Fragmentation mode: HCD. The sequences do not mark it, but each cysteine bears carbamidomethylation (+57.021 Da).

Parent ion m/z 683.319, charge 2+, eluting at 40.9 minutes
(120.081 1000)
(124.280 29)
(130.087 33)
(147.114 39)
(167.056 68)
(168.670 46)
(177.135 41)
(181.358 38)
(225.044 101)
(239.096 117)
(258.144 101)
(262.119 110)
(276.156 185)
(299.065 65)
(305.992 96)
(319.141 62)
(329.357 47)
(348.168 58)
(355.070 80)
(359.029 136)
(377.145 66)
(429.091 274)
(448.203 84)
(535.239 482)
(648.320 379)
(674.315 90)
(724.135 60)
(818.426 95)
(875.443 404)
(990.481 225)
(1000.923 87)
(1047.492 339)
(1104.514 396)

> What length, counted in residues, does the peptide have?
The peptide is 15 residues long.

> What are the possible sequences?
1. GFGGGDGGLLSGN(deam)EK	high, 98%

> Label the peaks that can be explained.
* 120.081 = F immonium
* 130.087 = y1-NH3
* 147.114 = y1
* 258.144 = y2-H2O
* 262.119 = b3
* 276.156 = y2
* 319.141 = b4
* 448.203 = y4
* 535.239 = y5
* 648.320 = y6
* 674.315 = p-H2O(2+)
* 818.426 = y8
* 875.443 = y9
* 990.481 = y10
* 1047.492 = y11
* 1104.514 = y12

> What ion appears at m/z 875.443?
The annotation at m/z 875.443 is y9, which stands for the last 9 residues (GGLLSGNEK), charge 1+.

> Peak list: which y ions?
y1, y2, y4, y5, y6, y8, y9, y10, y11 and y12.

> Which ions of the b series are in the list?
b3 and b4.

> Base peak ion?
The ion observed at m/z 120.081 is F immonium. It represents the immonium ion of phenylalanine.